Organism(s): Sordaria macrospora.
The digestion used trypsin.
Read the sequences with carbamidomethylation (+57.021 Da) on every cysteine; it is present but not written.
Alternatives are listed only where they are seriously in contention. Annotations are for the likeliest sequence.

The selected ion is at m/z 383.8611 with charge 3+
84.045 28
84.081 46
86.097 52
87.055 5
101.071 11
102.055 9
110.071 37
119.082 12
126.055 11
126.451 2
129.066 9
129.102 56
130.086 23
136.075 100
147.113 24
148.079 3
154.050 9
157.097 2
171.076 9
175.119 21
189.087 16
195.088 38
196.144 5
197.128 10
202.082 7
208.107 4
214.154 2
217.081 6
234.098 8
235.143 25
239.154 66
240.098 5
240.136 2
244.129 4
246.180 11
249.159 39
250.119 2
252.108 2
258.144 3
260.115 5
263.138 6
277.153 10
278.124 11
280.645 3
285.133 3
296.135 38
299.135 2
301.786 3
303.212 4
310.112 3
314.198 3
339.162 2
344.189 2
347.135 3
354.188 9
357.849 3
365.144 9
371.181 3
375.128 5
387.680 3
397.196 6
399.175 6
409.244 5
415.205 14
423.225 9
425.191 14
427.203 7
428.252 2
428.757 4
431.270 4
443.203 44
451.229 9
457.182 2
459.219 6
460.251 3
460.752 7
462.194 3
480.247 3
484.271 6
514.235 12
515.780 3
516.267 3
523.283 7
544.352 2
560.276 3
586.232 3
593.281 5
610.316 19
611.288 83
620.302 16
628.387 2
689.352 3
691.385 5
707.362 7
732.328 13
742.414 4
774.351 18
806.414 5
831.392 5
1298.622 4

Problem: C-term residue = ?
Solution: Lysine [K].

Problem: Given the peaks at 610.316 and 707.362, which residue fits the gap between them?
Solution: The gap amounts to 97.046; the matching residue is proline (P) at residue mass 97.053.

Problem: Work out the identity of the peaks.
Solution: 147.113 -> y1+; 246.180 -> y2+; 409.244 -> y3+; 523.283 -> y4+; 610.316 -> y5+; 707.362 -> y6+; 354.188 -> y6++; 195.088 -> b2+; 296.135 -> b3+; 443.203 -> b4+; 129.102 -> y1-H2O+; 130.086 -> y1-NH3+; 689.352 -> y6-H2O+; 278.124 -> b3-H2O+; 425.191 -> b4-H2O+; 415.205 -> a4+; 299.135 -> int(PSN); 347.135 -> int(SNY-H2O); 365.144 -> int(SNY); 462.194 -> int(PSNY); 84.081 -> imm. K-NH3; 87.055 -> imm. N; 110.071 -> imm. H; 136.075 -> imm. Y

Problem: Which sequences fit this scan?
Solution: HGTFPSNYVK 0.99
Likely co-fragmented peptide: VYIYPSHDR, charge 3, m/z 383.86; its peaks: 175.119 -> y1+; 263.138 -> b2+; 427.203 -> y3+; 514.235 -> y4+; 611.288 -> y5+; 774.351 -> y6+